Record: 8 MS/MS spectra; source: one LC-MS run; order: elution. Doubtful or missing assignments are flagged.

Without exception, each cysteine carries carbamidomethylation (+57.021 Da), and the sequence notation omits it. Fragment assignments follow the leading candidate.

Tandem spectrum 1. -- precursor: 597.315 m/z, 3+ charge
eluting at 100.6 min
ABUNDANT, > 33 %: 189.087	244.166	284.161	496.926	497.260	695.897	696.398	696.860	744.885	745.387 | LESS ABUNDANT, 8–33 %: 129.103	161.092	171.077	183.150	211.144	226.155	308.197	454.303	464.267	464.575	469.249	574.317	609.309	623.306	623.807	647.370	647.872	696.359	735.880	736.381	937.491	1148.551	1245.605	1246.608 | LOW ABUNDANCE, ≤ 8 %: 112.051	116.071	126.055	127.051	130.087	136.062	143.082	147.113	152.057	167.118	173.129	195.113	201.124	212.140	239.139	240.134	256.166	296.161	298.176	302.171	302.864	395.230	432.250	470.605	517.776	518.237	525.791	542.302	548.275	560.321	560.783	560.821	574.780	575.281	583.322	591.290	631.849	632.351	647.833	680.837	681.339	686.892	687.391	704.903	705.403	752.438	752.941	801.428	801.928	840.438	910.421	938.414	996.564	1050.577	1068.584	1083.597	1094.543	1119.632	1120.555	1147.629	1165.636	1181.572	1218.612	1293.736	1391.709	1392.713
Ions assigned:
| m/z | ion |
|---|---|
| 147.113 | y(1) |
| 244.166 | y(2) |
| 454.303 | y(4) |
| 1094.543 | y(9) |
| 1181.572 | y(10) |
| 591.290 | y(10)(2+) |
| 647.833 | y(11)(2+) |
| 1391.709 | y(12) |
| 696.359 | y(12)(2+) |
| 744.885 | y(13)(2+) |
| 496.926 | y(13)(3+) |
| 801.428 | y(14)(2+) |
| 189.087 | b(2) |
| 302.171 | b(3) |
| 696.398 | b(7) |
| 129.103 | y(1)-18 |
| 130.087 | y(1)-17 |
| 226.155 | y(2)-18 |
| 996.564 | y(9)-98 |
| 1083.597 | y(10)-98 |
| 542.302 | y(10)-98(2+) |
| 1293.736 | y(12)-98 |
| 647.370 | y(12)-98(2+) |
| 695.897 | y(13)-98(2+) |
| 735.880 | y(13)-18(2+) |
| 752.438 | y(14)-98(2+) |
| 171.077 | b(2)-18 |
| 284.161 | b(3)-18 |
| 161.092 | a(2) |
| 167.118 | int PP-28 |
| 173.129 | int SL-28 |
| 183.150 | int LP-28 |
| 195.113 | int PP |
| 201.124 | int SL |
| 211.144 | int LP |
| 298.176 | int SLP |
| 308.197 | int LPP |
| 395.230 | int SLPP |
| 497.260 | y(13)(3+) 13C |
| 647.872 | y(12)-98(2+) 13C |
| 696.860 | y(12)(2+) 13C |
| 736.381 | y(13)-18(2+) 13C |
| 745.387 | y(13)(2+) 13C |
| 1392.713 | y(12) 13C |
Candidates:
#1 TSLPPISPGRYS(ph)PIPK | 95%
Modified residues: phosphorylation on S12; Monoisotopic mass: 1788.9175 Da; Matched intensity: 75%; Source protein: Disks large homolog 2 (DLG2, Q15700); Position in protein: 317-332; Species: Homo sapiens; Neutral mass: 1788.923 Da; Order not fixed by the main ion series: T1-S2, P8-S12, P13-I14

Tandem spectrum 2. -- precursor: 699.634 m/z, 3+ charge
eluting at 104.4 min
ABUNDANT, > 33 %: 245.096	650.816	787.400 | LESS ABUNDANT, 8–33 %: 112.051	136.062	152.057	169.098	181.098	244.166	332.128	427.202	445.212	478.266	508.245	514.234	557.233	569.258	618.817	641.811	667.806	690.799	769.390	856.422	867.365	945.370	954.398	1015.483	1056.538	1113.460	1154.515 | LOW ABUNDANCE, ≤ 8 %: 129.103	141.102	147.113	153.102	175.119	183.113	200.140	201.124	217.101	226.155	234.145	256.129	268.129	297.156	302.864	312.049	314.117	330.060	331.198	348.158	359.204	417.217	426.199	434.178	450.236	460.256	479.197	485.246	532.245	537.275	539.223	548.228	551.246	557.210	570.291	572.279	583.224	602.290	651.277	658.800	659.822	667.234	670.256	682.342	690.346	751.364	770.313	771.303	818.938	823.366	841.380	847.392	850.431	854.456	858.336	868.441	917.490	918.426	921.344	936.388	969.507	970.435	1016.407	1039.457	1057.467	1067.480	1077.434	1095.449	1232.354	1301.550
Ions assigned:
| m/z | ion |
|---|---|
| 175.119 | y(1) |
| 359.204 | y(3) |
| 583.224 | y(5) |
| 670.256 | y(6) |
| 771.303 | y(7) |
| 858.336 | y(8) |
| 945.370 | y(9) |
| 1016.407 | y(10) |
| 1113.460 | y(11) |
| 557.233 | y(11)(2+) |
| 485.246 | y(5)-98 |
| 572.279 | y(6)-98 |
| 847.392 | y(9)-98 |
| 918.426 | y(10)-98 |
| 1015.483 | y(11)-98 |
| 1095.449 | y(11)-18 |
| 508.245 | y(11)-98(2+) |
| 548.228 | y(11)-18(2+) |
| 667.234 | b(6)-18 |
Candidates:
#1 TS(ph)SESIISVPASSTSGS(ph)PSR | 25%
#2 TSSES(ph)IISVPASSTSGS(ph)PSR | 25%
#3 TSS(ph)ESIISVPASSTSGS(ph)PSR | 20%
#4 T(ph)SSESIISVPASSTSGS(ph)PSR | 20%
The site of the modification is ambiguous.
Source protein: Actin-binding LIM protein 2 (ABLIM2, Q6H8Q1); Position in protein: 278-297; Species: Homo sapiens; Neutral mass: 2095.880 Da

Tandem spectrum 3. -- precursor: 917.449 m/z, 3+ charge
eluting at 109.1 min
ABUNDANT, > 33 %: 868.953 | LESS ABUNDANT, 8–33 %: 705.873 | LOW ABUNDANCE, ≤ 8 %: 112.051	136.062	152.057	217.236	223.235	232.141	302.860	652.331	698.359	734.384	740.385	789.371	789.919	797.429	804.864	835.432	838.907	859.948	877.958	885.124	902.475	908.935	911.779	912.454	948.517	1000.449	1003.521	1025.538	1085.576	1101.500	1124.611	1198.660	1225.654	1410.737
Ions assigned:
| m/z | ion |
|---|---|
| 698.359 | y(7) |
| 797.429 | y(8) |
| 912.454 | y(9) |
| 1025.538 | y(10) |
| 1124.611 | y(11) |
| 1225.654 | y(12) |
| 1410.737 | y(14) |
| 705.873 | y(14)(2+) |
| 804.864 | b(15)-18(2+) |
| 911.779 | precursor-17(3+) |
Candidates:
#1 WRS(ph)LGSLSQGSTNATVLDVAQTGGHK | 25%
#2 WRSLGS(ph)LSQGSTNATVLDVAQTGGHK | 25%
#3 WRSLGSLS(ph)QGSTNATVLDVAQTGGHK | 20%
#4 WRSLGSLSQGS(ph)TNATVLDVAQTGGHK | 10%
The site of the modification is ambiguous.
Neutral mass: 2749.325 Da

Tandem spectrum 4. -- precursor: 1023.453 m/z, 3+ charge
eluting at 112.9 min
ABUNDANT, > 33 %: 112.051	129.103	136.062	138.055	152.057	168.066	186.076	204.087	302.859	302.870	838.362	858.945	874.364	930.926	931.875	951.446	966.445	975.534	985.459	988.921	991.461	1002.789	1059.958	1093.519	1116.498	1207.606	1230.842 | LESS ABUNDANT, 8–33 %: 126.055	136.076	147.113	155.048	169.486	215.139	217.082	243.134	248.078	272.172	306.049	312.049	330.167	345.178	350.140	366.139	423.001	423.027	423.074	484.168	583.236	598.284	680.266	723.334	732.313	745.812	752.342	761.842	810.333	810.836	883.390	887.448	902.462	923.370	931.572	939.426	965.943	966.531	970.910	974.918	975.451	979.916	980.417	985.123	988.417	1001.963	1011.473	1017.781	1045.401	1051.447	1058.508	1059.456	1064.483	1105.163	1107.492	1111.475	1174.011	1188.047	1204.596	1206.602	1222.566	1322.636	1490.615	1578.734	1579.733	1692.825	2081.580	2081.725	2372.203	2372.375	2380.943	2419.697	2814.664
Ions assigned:
| m/z | ion |
|---|---|
| 147.113 | y(1) |
| 723.334 | y(6) |
| 838.362 | y(7) |
| 951.446 | y(8) |
| 1093.519 | y(10) |
| 1206.602 | y(11) |
| 1578.734 | y(14) |
| 345.178 | b(3) |
| 1045.401 | b(9) |
| 1490.615 | b(14) |
| 745.812 | b(14)(2+) |
| 810.333 | b(15)(2+) |
| 874.364 | b(16)(2+) |
| 931.875 | b(17)(2+) |
| 988.417 | b(18)(2+) |
| 1059.456 | b(20)(2+) |
| 129.103 | y(1)-18 |
| 887.448 | y(8)-64 |
| 975.451 | y(18)-17(2+) |
| 598.284 | b(6)-98 |
| 680.266 | b(13)-18(2+) |
| 923.370 | b(17)-17(2+) |
| 939.426 | b(18)-98(2+) |
| 1107.492 | b(21)-17(2+) |
| 1017.781 | precursor-17(3+) |
| 810.836 | b(15)(2+) 13C |
| 1579.733 | y(14) 13C |
Candidates:
#1 KSEPSS(ph)PDHGSSTIEQDLAALDAEM(ox)TQK | 50%
#2 KSEPS(ph)SPDHGSSTIEQDLAALDAEM(ox)TQK | 35%
The site of the modification is ambiguous.
Source protein: 1-phosphatidylinositol 4,5-bisphosphate phosphodiesterase beta-1 (PLCB1, Q9NQ66); Position in protein: 977-1004; Species: Homo sapiens; Neutral mass: 3067.337 Da

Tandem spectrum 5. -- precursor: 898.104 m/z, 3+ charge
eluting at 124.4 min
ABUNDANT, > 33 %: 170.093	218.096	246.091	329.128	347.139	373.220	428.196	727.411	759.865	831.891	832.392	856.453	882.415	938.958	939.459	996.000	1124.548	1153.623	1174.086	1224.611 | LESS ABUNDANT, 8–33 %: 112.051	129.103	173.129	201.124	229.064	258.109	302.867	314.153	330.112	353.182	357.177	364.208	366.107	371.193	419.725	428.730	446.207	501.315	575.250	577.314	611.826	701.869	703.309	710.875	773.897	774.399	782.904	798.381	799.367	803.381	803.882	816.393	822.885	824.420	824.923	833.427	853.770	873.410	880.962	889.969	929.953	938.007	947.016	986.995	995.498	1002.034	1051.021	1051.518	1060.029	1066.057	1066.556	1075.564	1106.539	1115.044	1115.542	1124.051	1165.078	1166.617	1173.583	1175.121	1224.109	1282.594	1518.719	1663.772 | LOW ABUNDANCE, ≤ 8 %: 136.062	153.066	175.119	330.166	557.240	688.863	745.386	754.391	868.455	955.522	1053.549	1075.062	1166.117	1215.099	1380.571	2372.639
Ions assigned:
| m/z | ion |
|---|---|
| 175.119 | y(1) |
| 373.220 | y(3) |
| 501.315 | y(4) |
| 727.411 | y(6) |
| 364.208 | y(6)(2+) |
| 856.453 | y(7) |
| 428.730 | y(7)(2+) |
| 955.522 | y(8) |
| 1153.623 | y(10) |
| 577.314 | y(10)(2+) |
| 1518.719 | y(13) |
| 759.865 | y(13)(2+) |
| 803.381 | y(14)(2+) |
| 831.891 | y(15)(2+) |
| 882.415 | y(16)(2+) |
| 938.958 | y(17)(2+) |
| 995.498 | y(18)(2+) |
| 1124.051 | y(20)(2+) |
| 1173.583 | y(21)(2+) |
| 1224.109 | y(22)(2+) |
| 246.091 | b(2) |
| 347.139 | b(3) |
| 446.207 | b(4) |
| 575.250 | b(5) |
| 703.309 | b(6) |
| 816.393 | b(7) |
| 419.725 | y(7)-18(2+) |
| 611.826 | y(11)-98(2+) |
| 710.875 | y(13)-98(2+) |
| 754.391 | y(14)-98(2+) |
| 782.904 | y(15)-98(2+) |
| 822.885 | y(15)-18(2+) |
| 833.427 | y(16)-98(2+) |
| 873.410 | y(16)-18(2+) |
| 889.969 | y(17)-98(2+) |
| 929.953 | y(17)-18(2+) |
| 986.995 | y(18)-17(2+) |
| 1051.021 | y(19)-17(2+) |
| 1075.062 | y(20)-98(2+) |
| 1115.044 | y(20)-18(2+) |
| 1115.542 | y(20)-17(2+) |
| 1165.078 | y(21)-17(2+) |
| 1175.121 | y(22)-98(2+) |
| 1215.099 | y(22)-18(2+) |
| 229.064 | b(2)-17 |
| 329.128 | b(3)-18 |
| 330.112 | b(3)-17 |
| 428.196 | b(4)-18 |
| 557.240 | b(5)-18 |
| 798.381 | b(7)-18 |
| 799.367 | b(7)-17 |
| 218.096 | a(2) |
| 173.129 | int TV-28 |
| 201.124 | int TV |
| 258.109 | int EQ |
| 330.166 | int TVE |
| 353.182 | int EQL-18 |
| 357.177 | int VEQ |
| 366.107 | int PTS(ph) |
| 371.193 | int EQL |
| 803.882 | y(14)(2+) 13C |
| 832.392 | y(15)(2+) 13C |
| 939.459 | y(17)(2+) 13C |
| 996.000 | y(18)(2+) 13C |
| 1051.518 | y(19)-17(2+) 13C |
| 1075.564 | y(20)-98(2+) 13C |
| 1124.548 | y(20)(2+) 13C |
| 1174.086 | y(21)(2+) 13C |
| 1224.611 | y(22)(2+) 13C |
Candidates:
#1 NMTVEQLLTGSPTS(ph)PTVEPEKPTR | 98%
Modified residues: phosphorylation on S14; Monoisotopic mass: 2691.2827 Da; Matched intensity: 81%; Source protein: (E3-independent) E2 ubiquitin-conjugating enzyme (UBE2O, Q9C0C9); Position in protein: 826-849; Species: Homo sapiens; Neutral mass: 2691.290 Da; Order not fixed by the main ion series: N1-M2, P12-S14, P15-T16, P19-E20, P22-T23

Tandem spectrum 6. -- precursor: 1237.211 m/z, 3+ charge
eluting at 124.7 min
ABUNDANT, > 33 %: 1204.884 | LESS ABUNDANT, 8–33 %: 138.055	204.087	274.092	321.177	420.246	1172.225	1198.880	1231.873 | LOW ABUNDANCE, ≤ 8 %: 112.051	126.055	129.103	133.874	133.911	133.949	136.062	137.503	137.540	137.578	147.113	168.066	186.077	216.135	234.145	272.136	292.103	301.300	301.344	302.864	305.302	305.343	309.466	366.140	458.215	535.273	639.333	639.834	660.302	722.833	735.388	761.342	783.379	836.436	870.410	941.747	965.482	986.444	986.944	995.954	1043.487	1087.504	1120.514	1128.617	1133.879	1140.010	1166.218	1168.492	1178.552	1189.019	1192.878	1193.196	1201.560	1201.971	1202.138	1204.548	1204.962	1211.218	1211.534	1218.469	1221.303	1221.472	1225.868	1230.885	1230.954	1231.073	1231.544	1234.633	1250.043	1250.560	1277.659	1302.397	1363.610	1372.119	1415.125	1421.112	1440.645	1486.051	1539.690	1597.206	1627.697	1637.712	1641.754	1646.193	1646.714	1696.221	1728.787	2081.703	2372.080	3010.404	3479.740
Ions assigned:
| m/z | ion |
|---|---|
| 147.113 | y(1) |
| 234.145 | y(2) |
| 321.177 | y(3) |
| 420.246 | y(4) |
| 535.273 | y(5) |
| 735.388 | y(7) |
| 836.436 | y(8) |
| 965.482 | y(9) |
| 1277.659 | y(12) |
| 639.333 | y(12)(2+) |
| 722.833 | y(13)(2+) |
| 1250.043 | y(22)(2+) |
| 272.136 | b(2) |
| 458.215 | b(3) |
| 783.379 | b(6) |
| 870.410 | b(7) |
| 1211.534 | b(10) |
| 1440.645 | b(12) |
| 129.103 | y(1)-18 |
| 216.135 | y(2)-18 |
| 986.444 | y(18)-98(2+) |
| 1415.125 | y(26)-98(2+) |
| 1204.548 | precursor-98(3+) |
| 639.834 | y(12)(2+) 13C |
| 986.944 | y(18)-98(2+) 13C |
Candidates:
#1 DRWPEVSPEDTQSLS(ph)LSEES(ph)PSKETSLDVSSK | 50%
#2 DRWPEVSPEDTQSLSLS(ph)EES(ph)PSKETSLDVSSK | 40%
#3 DRWPEVSPEDTQS(ph)LSLSEES(ph)PSKETSLDVSSK | 5%
The site of the modification is ambiguous.
Source protein: Microtubule-associated protein 1A (MAP1A, P78559); Position in protein: 1184-1215; Species: Homo sapiens; Neutral mass: 3708.611 Da

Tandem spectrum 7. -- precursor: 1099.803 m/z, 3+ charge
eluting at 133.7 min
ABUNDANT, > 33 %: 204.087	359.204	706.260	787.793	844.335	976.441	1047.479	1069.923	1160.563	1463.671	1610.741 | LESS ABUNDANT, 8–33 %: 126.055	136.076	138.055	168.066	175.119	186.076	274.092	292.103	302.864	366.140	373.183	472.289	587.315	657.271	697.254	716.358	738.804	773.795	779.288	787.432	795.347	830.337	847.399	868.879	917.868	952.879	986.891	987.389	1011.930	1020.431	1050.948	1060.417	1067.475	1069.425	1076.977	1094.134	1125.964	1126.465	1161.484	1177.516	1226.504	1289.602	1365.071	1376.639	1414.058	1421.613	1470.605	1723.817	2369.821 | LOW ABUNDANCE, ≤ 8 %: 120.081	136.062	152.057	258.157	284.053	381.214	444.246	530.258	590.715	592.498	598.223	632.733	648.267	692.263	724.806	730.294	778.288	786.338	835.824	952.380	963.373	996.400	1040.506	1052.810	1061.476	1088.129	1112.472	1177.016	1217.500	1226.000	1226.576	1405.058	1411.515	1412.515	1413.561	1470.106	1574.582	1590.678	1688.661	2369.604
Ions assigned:
| m/z | ion |
|---|---|
| 175.119 | y(1) |
| 359.204 | y(3) |
| 472.289 | y(4) |
| 587.315 | y(5) |
| 716.358 | y(6) |
| 847.399 | y(7) |
| 976.441 | y(8) |
| 1047.479 | y(9) |
| 1160.563 | y(10) |
| 1289.602 | y(11) |
| 1376.639 | y(12) |
| 1463.671 | y(13) |
| 1610.741 | y(14) |
| 1723.817 | y(15) |
| 258.157 | b(2) |
| 373.183 | b(3) |
| 778.288 | b(6) |
| 598.223 | b(10)(2+) |
| 1411.515 | b(12) |
| 706.260 | b(12)(2+) |
| 1574.582 | b(13) |
| 787.793 | b(13)(2+) |
| 844.335 | b(14)(2+) |
| 917.868 | b(15)(2+) |
| 1069.425 | b(18)(2+) |
| 1125.964 | b(19)(2+) |
| 1161.484 | b(20)(2+) |
| 1226.000 | b(21)(2+) |
| 1413.561 | b(24)(2+) |
| 1470.106 | b(25)(2+) |
| 632.733 | b(11)-18(2+) |
| 657.271 | b(12)-98(2+) |
| 697.254 | b(12)-18(2+) |
| 738.804 | b(13)-98(2+) |
| 795.347 | b(14)-98(2+) |
| 835.824 | b(14)-17(2+) |
| 868.879 | b(15)-98(2+) |
| 952.380 | b(16)-18(2+) |
| 952.879 | b(16)-17(2+) |
| 1020.431 | b(18)-98(2+) |
| 1060.417 | b(18)-18(2+) |
| 1076.977 | b(19)-98(2+) |
| 1177.016 | b(21)-98(2+) |
| 1217.500 | b(21)-17(2+) |
| 1405.058 | b(24)-17(2+) |
| 1094.134 | precursor-17(3+) |
| 120.081 | immonium F |
| 136.076 | immonium Y |
| 1069.923 | b(18)(2+) 13C |
| 1126.465 | b(19)(2+) 13C |
| 1177.516 | b(21)-98(2+) 13C |
| 1412.515 | b(12) 13C |
| 1414.058 | b(24)(2+) 13C |
| 1470.605 | b(25)(2+) 13C |
Candidates:
#1 RTDS(ph)THSSNESEYIFSSEIAEMEDIPSR | 70%
#2 RTDST(ph)HSSNESEYIFSSEIAEMEDIPSR | 20%
The site of the modification is ambiguous.
Source protein: Unconventional myosin-Va (MYO5A, Q9Y4I1); Position in protein: 1112-1139; Species: Homo sapiens; Neutral mass: 3296.387 Da

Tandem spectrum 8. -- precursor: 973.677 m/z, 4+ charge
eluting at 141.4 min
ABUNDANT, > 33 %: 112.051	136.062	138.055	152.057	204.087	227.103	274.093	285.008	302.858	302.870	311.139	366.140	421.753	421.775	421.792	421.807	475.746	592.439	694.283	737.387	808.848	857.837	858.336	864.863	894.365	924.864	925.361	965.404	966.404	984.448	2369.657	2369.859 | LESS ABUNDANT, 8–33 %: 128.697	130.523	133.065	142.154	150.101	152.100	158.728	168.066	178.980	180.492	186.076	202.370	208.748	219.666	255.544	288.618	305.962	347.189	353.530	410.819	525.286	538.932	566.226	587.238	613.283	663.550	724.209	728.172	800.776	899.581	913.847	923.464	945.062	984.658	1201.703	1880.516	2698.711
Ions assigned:
| m/z | ion |
|---|---|
| 566.226 | y(4) |
| 694.283 | y(5) |
| 894.365 | y(7) |
| 965.404 | y(8) |
| 857.837 | y(14)(2+) |
| 311.139 | b(2) |
| 737.387 | b(6) |
| 808.848 | y(14)-98(2+) |
| 913.847 | y(15)-17(2+) |
| 858.336 | y(14)(2+) 13C |
| 966.404 | y(8) 13C |
Candidates:
#1 YFLAELLSEPNQTENDALEPEDLS(ph)QAAEQDEM(ox)R | 60%
Neutral mass: 3890.679 Da

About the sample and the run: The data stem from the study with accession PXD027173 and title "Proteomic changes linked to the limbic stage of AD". The material is from Homo sapiens. Cryostat sections lysed in SDS/DTT, alkylated, ethanol precipitated; lysines chemically acetylated with NAS-d3 for global/acetylome, or Fe(III)-IMAC phosphopeptide enrichment; tryptic digestion; nanoLC C18 on Q Exactive HF-X, top20 or top15 DDA. Sample details: material: brain tissue, entorhinal cortex; clinical group: Alzheimer's disease (Braak stage III-IV); extract: Fe(III)-IMAC phosphopeptide enrichment. Digest: trypsin. Precursors were fragmented using HCD.